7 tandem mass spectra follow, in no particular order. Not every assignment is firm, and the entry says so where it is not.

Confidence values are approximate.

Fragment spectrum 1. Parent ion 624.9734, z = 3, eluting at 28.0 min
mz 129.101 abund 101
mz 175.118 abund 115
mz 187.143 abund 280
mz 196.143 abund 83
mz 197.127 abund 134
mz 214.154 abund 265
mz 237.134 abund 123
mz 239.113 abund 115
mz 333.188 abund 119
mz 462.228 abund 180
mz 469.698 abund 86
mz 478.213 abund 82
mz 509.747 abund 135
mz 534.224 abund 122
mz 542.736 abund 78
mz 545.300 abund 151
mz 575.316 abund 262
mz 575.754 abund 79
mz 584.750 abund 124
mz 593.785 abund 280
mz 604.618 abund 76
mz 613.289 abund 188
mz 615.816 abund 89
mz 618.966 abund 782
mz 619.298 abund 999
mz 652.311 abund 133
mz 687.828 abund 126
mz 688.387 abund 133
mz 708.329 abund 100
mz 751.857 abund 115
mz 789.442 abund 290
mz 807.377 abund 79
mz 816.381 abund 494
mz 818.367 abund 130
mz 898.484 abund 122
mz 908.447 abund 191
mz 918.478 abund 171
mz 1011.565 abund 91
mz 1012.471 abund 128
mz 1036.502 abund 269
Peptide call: QIEQAPEHETLLEASR + a sodium ion in place of a proton (+21.982 Da) (site open) 90%
Annotation:
mz 129.101 abund 101 = ?
mz 175.118 abund 115 = y1
mz 187.143 abund 280 = ?
mz 196.143 abund 83 = ?
mz 197.127 abund 134 = ?
mz 214.154 abund 265 = a2
mz 237.134 abund 123 = ?
mz 239.113 abund 115 = ?
mz 333.188 abund 119 = y3
mz 462.228 abund 180 = y4
mz 469.698 abund 86 = b8-NH3(2+)
mz 478.213 abund 82 = b8(2+)
mz 509.747 abund 135 = ?
mz 534.224 abund 122 = b9-NH3(2+)
mz 542.736 abund 78 = b9(2+)
mz 545.300 abund 151 = ?
mz 575.316 abund 262 = y5
mz 575.754 abund 79 = ?
mz 584.750 abund 124 = b10-NH3(2+)
mz 593.785 abund 280 = ?
mz 604.618 abund 76 = ?
mz 613.289 abund 188 = ?
mz 615.816 abund 89 = ?
mz 618.966 abund 782 = prec-H2O(3+)
mz 619.298 abund 999 = prec-NH3(3+)
mz 652.311 abund 133 = y11(2+)
mz 687.828 abund 126 = y12(2+)
mz 688.387 abund 133 = y6
mz 708.329 abund 100 = ?
mz 751.857 abund 115 = y13(2+)
mz 789.442 abund 290 = y7
mz 807.377 abund 79 = y14-H2O(2+)
mz 816.381 abund 494 = y14(2+)
mz 818.367 abund 130 = b7
mz 898.484 abund 122 = ?
mz 908.447 abund 191 = ?
mz 918.478 abund 171 = y8
mz 1011.565 abund 91 = ?
mz 1012.471 abund 128 = ?
mz 1036.502 abund 269 = ?

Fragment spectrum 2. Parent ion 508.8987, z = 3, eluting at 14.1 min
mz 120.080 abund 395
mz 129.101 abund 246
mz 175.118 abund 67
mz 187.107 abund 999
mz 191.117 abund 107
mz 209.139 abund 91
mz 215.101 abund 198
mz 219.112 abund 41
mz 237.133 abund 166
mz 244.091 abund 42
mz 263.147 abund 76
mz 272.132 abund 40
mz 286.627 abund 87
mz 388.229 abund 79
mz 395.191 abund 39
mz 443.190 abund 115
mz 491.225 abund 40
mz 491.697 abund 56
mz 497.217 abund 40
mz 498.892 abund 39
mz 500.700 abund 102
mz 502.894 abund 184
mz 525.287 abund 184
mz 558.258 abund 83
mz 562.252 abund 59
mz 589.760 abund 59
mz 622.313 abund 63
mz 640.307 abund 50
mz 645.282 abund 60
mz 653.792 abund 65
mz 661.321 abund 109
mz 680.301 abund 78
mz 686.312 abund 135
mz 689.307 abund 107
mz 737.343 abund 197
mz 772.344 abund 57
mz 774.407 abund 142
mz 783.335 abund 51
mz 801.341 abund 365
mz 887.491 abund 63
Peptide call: FAQGLDSKDHVNR with a calcium ion in place of two protons (+37.947 Da) (unlocalised) 90%
Annotation:
mz 120.080 abund 395 = imm F
mz 129.101 abund 246 = ?
mz 175.118 abund 67 = y1
mz 187.107 abund 999 = ?
mz 191.117 abund 107 = a2
mz 209.139 abund 91 = ?
mz 215.101 abund 198 = ?
mz 219.112 abund 41 = b2
mz 237.133 abund 166 = ?
mz 244.091 abund 42 = ?
mz 263.147 abund 76 = y4(2+)
mz 272.132 abund 40 = y2-NH3
mz 286.627 abund 87 = ?
mz 388.229 abund 79 = y3
mz 395.191 abund 39 = ?
mz 443.190 abund 115 = b8(2+)
mz 491.225 abund 40 = ?
mz 491.697 abund 56 = b9-H2O(2+)
mz 497.217 abund 40 = ?
mz 498.892 abund 39 = ?
mz 500.700 abund 102 = b9(2+)
mz 502.894 abund 184 = prec-H2O(3+)
mz 525.287 abund 184 = y4
mz 558.258 abund 83 = ?
mz 562.252 abund 59 = ?
mz 589.760 abund 59 = y10(2+)
mz 622.313 abund 63 = ?
mz 640.307 abund 50 = y5
mz 645.282 abund 60 = y11-NH3(2+)
mz 653.792 abund 65 = y11(2+)
mz 661.321 abund 109 = ?
mz 680.301 abund 78 = y12-H2O(2+)
mz 686.312 abund 135 = ?
mz 689.307 abund 107 = y12(2+)
mz 737.343 abund 197 = ?
mz 772.344 abund 57 = ?
mz 774.407 abund 142 = ?
mz 783.335 abund 51 = ?
mz 801.341 abund 365 = ?
mz 887.491 abund 63 = ?

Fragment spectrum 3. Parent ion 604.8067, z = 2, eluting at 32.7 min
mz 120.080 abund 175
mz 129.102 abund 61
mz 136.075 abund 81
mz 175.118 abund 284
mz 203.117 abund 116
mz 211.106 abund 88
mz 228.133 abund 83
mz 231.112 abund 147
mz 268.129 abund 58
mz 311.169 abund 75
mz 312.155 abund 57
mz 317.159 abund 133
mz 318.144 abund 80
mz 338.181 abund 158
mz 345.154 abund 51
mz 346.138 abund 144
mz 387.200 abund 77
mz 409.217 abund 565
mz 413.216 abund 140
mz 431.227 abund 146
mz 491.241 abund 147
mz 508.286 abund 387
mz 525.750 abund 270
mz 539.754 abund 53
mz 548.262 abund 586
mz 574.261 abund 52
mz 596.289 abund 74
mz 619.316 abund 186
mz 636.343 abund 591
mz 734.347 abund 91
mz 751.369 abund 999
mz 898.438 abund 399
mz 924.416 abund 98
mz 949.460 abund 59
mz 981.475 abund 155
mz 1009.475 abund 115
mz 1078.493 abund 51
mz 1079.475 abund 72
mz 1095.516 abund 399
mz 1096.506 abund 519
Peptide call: INT(-h2o)FDQVAYR 90%
Annotation:
mz 120.080 abund 175 = imm F
mz 129.102 abund 61 = ?
mz 136.075 abund 81 = imm Y
mz 175.118 abund 284 = y1
mz 203.117 abund 116 = internal T(-h2o)F-CO
mz 211.106 abund 88 = b2-NH3
mz 228.133 abund 83 = b2
mz 231.112 abund 147 = internal T(-h2o)F
mz 268.129 abund 58 = ?
mz 311.169 abund 75 = b3
mz 312.155 abund 57 = ?
mz 317.159 abund 133 = ?
mz 318.144 abund 80 = ?
mz 338.181 abund 158 = y2
mz 345.154 abund 51 = internal NT(-h2o)F
mz 346.138 abund 144 = internal T(-h2o)FD
mz 387.200 abund 77 = ?
mz 409.217 abund 565 = y3
mz 413.216 abund 140 = ?
mz 431.227 abund 146 = ?
mz 491.241 abund 147 = y8(2+)
mz 508.286 abund 387 = y4
mz 525.750 abund 270 = ?
mz 539.754 abund 53 = y9-NH3(2+)
mz 548.262 abund 586 = y9(2+)
mz 574.261 abund 52 = ?
mz 596.289 abund 74 = prec-NH3(2+)
mz 619.316 abund 186 = y5-NH3
mz 636.343 abund 591 = y5
mz 734.347 abund 91 = y6-NH3
mz 751.369 abund 999 = y6
mz 898.438 abund 399 = y7
mz 924.416 abund 98 = ?
mz 949.460 abund 59 = ?
mz 981.475 abund 155 = y8
mz 1009.475 abund 115 = ?
mz 1078.493 abund 51 = y9-NH3
mz 1079.475 abund 72 = ?
mz 1095.516 abund 399 = y9
mz 1096.506 abund 519 = ?

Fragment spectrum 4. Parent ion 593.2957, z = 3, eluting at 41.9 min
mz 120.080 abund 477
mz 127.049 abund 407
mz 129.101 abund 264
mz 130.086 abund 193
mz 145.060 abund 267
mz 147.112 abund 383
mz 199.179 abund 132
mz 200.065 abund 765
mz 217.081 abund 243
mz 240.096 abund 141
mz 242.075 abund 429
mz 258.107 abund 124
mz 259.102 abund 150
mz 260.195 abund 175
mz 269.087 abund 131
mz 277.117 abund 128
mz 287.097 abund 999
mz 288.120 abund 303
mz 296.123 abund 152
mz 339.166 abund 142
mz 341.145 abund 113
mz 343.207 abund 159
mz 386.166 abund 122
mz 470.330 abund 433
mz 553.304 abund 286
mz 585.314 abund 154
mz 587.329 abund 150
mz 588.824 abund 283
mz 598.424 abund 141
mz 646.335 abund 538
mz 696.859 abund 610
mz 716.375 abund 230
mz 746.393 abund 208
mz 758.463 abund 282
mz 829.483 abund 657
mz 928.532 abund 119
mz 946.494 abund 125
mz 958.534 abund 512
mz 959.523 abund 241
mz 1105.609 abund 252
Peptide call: D(cam)NVTDAFEAC(cam)KPLLK 55%; or (cam)-DNVTDAFEAC(cam)KPLLK 15%; or anything else 30%
Positional isomers that this scan does not fully resolve.
Annotation (first sequence):
mz 120.080 abund 477 = imm F
mz 127.049 abund 407 = ?
mz 129.101 abund 264 = y1-H2O
mz 130.086 abund 193 = y1-NH3
mz 145.060 abund 267 = a1
mz 147.112 abund 383 = y1
mz 199.179 abund 132 = ?
mz 200.065 abund 765 = ?
mz 217.081 abund 243 = internal TD
mz 240.096 abund 141 = ?
mz 242.075 abund 429 = ?
mz 258.107 abund 124 = ?
mz 259.102 abund 150 = a2
mz 260.195 abund 175 = y2
mz 269.087 abund 131 = b2-H2O
mz 277.117 abund 128 = internal FE
mz 287.097 abund 999 = b2
mz 288.120 abund 303 = internal TDA
mz 296.123 abund 152 = ?
mz 339.166 abund 142 = ?
mz 341.145 abund 113 = ?
mz 343.207 abund 159 = ?
mz 386.166 abund 122 = b3
mz 470.330 abund 433 = y4
mz 553.304 abund 286 = y9(2+)
mz 585.314 abund 154 = ?
mz 587.329 abund 150 = ?
mz 588.824 abund 283 = y10(2+)
mz 598.424 abund 141 = y5
mz 646.335 abund 538 = y11(2+)
mz 696.859 abund 610 = y12(2+)
mz 716.375 abund 230 = ?
mz 746.393 abund 208 = y13(2+)
mz 758.463 abund 282 = y6
mz 829.483 abund 657 = ?
mz 928.532 abund 119 = ?
mz 946.494 abund 125 = ?
mz 958.534 abund 512 = y8
mz 959.523 abund 241 = ?
mz 1105.609 abund 252 = y9

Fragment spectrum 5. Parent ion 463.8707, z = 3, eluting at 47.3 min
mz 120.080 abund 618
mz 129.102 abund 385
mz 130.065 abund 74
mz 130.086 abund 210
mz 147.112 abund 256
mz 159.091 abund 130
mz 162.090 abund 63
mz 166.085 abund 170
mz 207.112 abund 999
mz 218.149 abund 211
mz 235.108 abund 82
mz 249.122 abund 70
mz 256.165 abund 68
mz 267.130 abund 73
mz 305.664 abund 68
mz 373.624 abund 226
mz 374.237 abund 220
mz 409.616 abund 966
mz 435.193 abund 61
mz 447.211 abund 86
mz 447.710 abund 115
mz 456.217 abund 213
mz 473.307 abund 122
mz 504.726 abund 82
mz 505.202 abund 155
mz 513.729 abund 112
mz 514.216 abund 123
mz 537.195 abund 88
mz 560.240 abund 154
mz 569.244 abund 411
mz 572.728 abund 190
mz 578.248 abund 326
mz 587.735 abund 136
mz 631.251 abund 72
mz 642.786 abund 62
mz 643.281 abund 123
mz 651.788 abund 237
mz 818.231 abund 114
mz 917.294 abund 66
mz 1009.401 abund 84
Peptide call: SFEDWDVVGVAK, carrying a calcium ion in place of two protons (+37.947 Da) at an undetermined site 90%
Annotation:
mz 120.080 abund 618 = imm F
mz 129.102 abund 385 = y1-H2O
mz 130.065 abund 74 = ?
mz 130.086 abund 210 = y1-NH3
mz 147.112 abund 256 = y1
mz 159.091 abund 130 = imm W
mz 162.090 abund 63 = ?
mz 166.085 abund 170 = ?
mz 207.112 abund 999 = a2
mz 218.149 abund 211 = y2
mz 235.108 abund 82 = b2
mz 249.122 abund 70 = ?
mz 256.165 abund 68 = internal VVG
mz 267.130 abund 73 = ?
mz 305.664 abund 68 = ?
mz 373.624 abund 226 = ?
mz 374.237 abund 220 = y4
mz 409.616 abund 966 = ?
mz 435.193 abund 61 = ?
mz 447.211 abund 86 = y8-H2O(2+)
mz 447.710 abund 115 = y8-NH3(2+)
mz 456.217 abund 213 = y8(2+)
mz 473.307 abund 122 = y5
mz 504.726 abund 82 = y9-H2O(2+)
mz 505.202 abund 155 = ?
mz 513.729 abund 112 = y9(2+)
mz 514.216 abund 123 = ?
mz 537.195 abund 88 = ?
mz 560.240 abund 154 = ?
mz 569.244 abund 411 = y10-H2O(2+)
mz 572.728 abund 190 = ?
mz 578.248 abund 326 = y10(2+)
mz 587.735 abund 136 = ?
mz 631.251 abund 72 = ?
mz 642.786 abund 62 = y11-H2O(2+)
mz 643.281 abund 123 = y11-NH3(2+)
mz 651.788 abund 237 = y11(2+)
mz 818.231 abund 114 = b6
mz 917.294 abund 66 = b7
mz 1009.401 abund 84 = ?

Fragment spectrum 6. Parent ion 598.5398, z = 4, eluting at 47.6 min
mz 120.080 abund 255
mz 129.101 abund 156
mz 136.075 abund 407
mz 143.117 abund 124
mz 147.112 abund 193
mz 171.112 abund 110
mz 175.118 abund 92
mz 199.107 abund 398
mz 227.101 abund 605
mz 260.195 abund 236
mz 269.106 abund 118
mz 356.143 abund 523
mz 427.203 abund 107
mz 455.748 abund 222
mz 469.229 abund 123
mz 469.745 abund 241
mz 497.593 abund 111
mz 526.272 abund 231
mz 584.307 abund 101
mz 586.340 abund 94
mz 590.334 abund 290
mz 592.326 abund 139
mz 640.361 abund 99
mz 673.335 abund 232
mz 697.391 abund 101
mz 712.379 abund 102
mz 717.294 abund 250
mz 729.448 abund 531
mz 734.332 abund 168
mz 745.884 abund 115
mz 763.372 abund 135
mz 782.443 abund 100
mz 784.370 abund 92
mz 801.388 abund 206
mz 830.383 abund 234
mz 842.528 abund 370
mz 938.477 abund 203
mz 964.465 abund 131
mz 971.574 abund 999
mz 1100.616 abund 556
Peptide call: AVAPSSALEPDAFTADLDENQTK at M+1 60%; or anything else 40%
Annotation:
mz 120.080 abund 255 = imm F
mz 129.101 abund 156 = y1-H2O
mz 136.075 abund 407 = ?
mz 143.117 abund 124 = a2
mz 147.112 abund 193 = y1
mz 171.112 abund 110 = b2
mz 175.118 abund 92 = ?
mz 199.107 abund 398 = ?
mz 227.101 abund 605 = ?
mz 260.195 abund 236 = ?
mz 269.106 abund 118 = ?
mz 356.143 abund 523 = ?
mz 427.203 abund 107 = ?
mz 455.748 abund 222 = ?
mz 469.229 abund 123 = ?
mz 469.745 abund 241 = ?
mz 497.593 abund 111 = ?
mz 526.272 abund 231 = ?
mz 584.307 abund 101 = b7
mz 586.340 abund 94 = ?
mz 590.334 abund 290 = ?
mz 592.326 abund 139 = ?
mz 640.361 abund 99 = ?
mz 673.335 abund 232 = ?
mz 697.391 abund 101 = b8
mz 712.379 abund 102 = ?
mz 717.294 abund 250 = y6-NH3
mz 729.448 abund 531 = ?
mz 734.332 abund 168 = y6
mz 745.884 abund 115 = ?
mz 763.372 abund 135 = ?
mz 782.443 abund 100 = ?
mz 784.370 abund 92 = ?
mz 801.388 abund 206 = ?
mz 830.383 abund 234 = y7-NH3
mz 842.528 abund 370 = ?
mz 938.477 abund 203 = ?
mz 964.465 abund 131 = ?
mz 971.574 abund 999 = ?
mz 1100.616 abund 556 = ?

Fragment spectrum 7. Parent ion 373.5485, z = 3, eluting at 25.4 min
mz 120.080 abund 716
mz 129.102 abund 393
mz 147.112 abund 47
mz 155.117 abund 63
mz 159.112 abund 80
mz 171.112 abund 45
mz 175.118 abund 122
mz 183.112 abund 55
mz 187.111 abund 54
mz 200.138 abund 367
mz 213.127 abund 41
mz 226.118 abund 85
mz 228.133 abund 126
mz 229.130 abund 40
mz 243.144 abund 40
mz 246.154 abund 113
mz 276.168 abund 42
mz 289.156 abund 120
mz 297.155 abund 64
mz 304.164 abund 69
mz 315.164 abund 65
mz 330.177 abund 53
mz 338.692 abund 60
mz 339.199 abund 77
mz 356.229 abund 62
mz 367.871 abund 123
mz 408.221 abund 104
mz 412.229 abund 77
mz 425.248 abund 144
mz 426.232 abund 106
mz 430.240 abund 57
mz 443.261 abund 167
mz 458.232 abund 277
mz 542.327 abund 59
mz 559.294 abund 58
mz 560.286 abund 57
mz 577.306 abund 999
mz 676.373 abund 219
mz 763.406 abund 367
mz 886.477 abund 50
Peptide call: KNLSVFT(-h2o)TAR 70%; or KNLSVFTT(-h2o)AR 20%
Positional isomers that this scan does not fully resolve.
Annotation (first sequence):
mz 120.080 abund 716 = imm F
mz 129.102 abund 393 = ?
mz 147.112 abund 47 = ?
mz 155.117 abund 63 = ?
mz 159.112 abund 80 = ?
mz 171.112 abund 45 = ?
mz 175.118 abund 122 = y1
mz 183.112 abund 55 = ?
mz 187.111 abund 54 = ?
mz 200.138 abund 367 = internal NL-CO
mz 213.127 abund 41 = b4-H2O(2+)
mz 226.118 abund 85 = b2-NH3
mz 228.133 abund 126 = internal NL
mz 229.130 abund 40 = y2-NH3
mz 243.144 abund 40 = b2
mz 246.154 abund 113 = y2
mz 276.168 abund 42 = ?
mz 289.156 abund 120 = y5(2+)
mz 297.155 abund 64 = internal NLS-H2O
mz 304.164 abund 69 = ?
mz 315.164 abund 65 = internal NLS
mz 330.177 abund 53 = y3-NH3
mz 338.692 abund 60 = y6(2+)
mz 339.199 abund 77 = b3-NH3
mz 356.229 abund 62 = b3
mz 367.871 abund 123 = prec-NH3(3+)
mz 408.221 abund 104 = ?
mz 412.229 abund 77 = y4-H2O
mz 425.248 abund 144 = b4-H2O
mz 426.232 abund 106 = b4-NH3
mz 430.240 abund 57 = y4
mz 443.261 abund 167 = b4
mz 458.232 abund 277 = ?
mz 542.327 abund 59 = b5
mz 559.294 abund 58 = y5-H2O
mz 560.286 abund 57 = y5-NH3
mz 577.306 abund 999 = y5
mz 676.373 abund 219 = y6
mz 763.406 abund 367 = y7
mz 886.477 abund 50 = ?

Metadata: Sample source (organism): Caenorhabditis elegans. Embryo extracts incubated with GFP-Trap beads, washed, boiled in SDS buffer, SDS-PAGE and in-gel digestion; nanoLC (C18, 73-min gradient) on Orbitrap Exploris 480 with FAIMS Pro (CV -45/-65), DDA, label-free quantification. The peptides come from proteins digested with trypsin. Acquired on Orbitrap Exploris 480 with HCD.